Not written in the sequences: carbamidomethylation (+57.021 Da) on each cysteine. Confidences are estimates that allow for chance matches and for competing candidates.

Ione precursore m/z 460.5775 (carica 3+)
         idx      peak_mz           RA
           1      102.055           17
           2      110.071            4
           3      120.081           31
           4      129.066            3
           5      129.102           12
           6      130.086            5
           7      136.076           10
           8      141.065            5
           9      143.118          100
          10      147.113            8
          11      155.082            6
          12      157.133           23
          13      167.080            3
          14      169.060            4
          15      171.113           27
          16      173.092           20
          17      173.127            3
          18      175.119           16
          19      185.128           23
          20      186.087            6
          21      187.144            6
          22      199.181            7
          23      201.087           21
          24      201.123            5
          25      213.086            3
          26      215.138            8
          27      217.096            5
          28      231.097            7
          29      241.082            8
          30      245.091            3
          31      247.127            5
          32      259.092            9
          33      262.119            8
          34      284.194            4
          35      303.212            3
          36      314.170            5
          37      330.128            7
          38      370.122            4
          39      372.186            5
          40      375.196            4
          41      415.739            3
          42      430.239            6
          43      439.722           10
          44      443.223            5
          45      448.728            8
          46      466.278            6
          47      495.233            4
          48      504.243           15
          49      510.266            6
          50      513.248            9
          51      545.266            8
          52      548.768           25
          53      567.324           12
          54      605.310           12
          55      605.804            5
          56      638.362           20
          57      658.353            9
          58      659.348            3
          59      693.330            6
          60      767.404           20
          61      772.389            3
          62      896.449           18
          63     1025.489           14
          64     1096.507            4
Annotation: y1 at 147.113 | y2 at 303.212 | y3 at 466.278 | y4 at 567.324 | y5 at 638.362 | y6 at 767.404 | y7 at 896.449 | y7^2+ at 448.728 | y8 at 1025.489 | y8^2+ at 513.248 | y9^2+ at 548.768 | y10^2+ at 605.310 | b2 at 171.113 | b3 at 284.194 | y1-H2O at 129.102 | y1-NH3 at 130.086 | y7-H2O^2+ at 439.722 | y8-H2O^2+ at 504.243 | a2 at 143.118 | internal AT-H2O at 155.082 | internal LA-CO at 157.133 | internal AT at 173.092 | internal LA at 185.128 | internal AE at 201.087 | internal EE-CO at 231.097 | internal EE-H2O at 241.082 | internal EE at 259.092 | internal LAE at 314.170 | internal AEE at 330.128 | E immonium at 102.055 | Y immonium at 136.076
Top hit: GLLAEEEATYRK
Match probability: 0.99
Precursor error: +1.0 ppm
Explained intensity: 71%
Bond coverage: 10 of 11
Organism: Myxococcus xanthus
Measured neutral mass: 1378.711 Da
Order not fixed by the main ion series: G1-L2

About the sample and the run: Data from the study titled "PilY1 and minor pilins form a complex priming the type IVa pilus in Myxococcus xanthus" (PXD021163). The sample under study is from Myxococcus xanthus DK 1622. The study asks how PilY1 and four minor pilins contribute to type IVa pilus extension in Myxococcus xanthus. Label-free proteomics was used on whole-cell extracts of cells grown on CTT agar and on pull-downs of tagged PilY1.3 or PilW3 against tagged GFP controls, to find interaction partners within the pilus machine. The digest was prepared with trypsin. The instrument in this experiment was Q Exactive.